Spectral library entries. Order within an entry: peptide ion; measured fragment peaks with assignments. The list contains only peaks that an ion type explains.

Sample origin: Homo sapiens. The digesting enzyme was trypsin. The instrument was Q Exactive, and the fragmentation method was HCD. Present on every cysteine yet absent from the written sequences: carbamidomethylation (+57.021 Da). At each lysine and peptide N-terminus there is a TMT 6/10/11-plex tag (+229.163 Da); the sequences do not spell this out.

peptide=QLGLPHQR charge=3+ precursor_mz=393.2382
[158.092,9] [y1-NH3]
[175.119,34] [y1]
[207.124,6] [internal-PH-CO]
[220.622,22] [y3²⁺]
[230.170,65] [intact tag]
[235.119,29] [internal-PH]
[266.124,8] [internal-HQ]
[269.148,20] [y4²⁺]
[286.151,8] [y2-NH3]
[303.178,26] [y2]
[330.234,22] [a1]
[358.229,91] [b1]
[363.177,3] [internal-PHQ]
[423.209,14] [y3-NH3]
[440.237,43] [y3]
[443.319,11] [a2]
[471.313,43] [b2]
[500.340,5] [a3]
[520.262,6] [y4-NH3]
[528.334,100] [b3]
[537.289,55] [y4]
[613.426,9] [a4]
[641.416,12] [b4]
Reliability: 99%

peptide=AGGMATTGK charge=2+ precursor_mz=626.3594
[230.170,100] [intact tag]
[273.213,27] [a1]
[301.208,27] [b1]
[330.235,2] [a2]
[358.229,15] [b2]
[376.276,17] [y1]
[387.255,2] [a3]
[415.250,23] [b3]
[433.297,26] [y2]
[518.296,14] [a4]
[534.345,23] [y3]
[546.291,28] [b4]
[589.332,10] [a5]
[617.325,18] [b5]
[635.393,24] [y4]
[690.382,6] [a6]
[700.367,2] [b6-H2O]
[706.430,18] [y5]
[718.377,19] [b6]
[791.427,2] [a7]
[801.410,3] [b7-H2O]
[819.422,10] [b7]
[837.471,7] [y6]
[858.435,2] [b8-H2O]
[876.445,5] [b8]
[951.514,25] [y8]
Reliability: 99%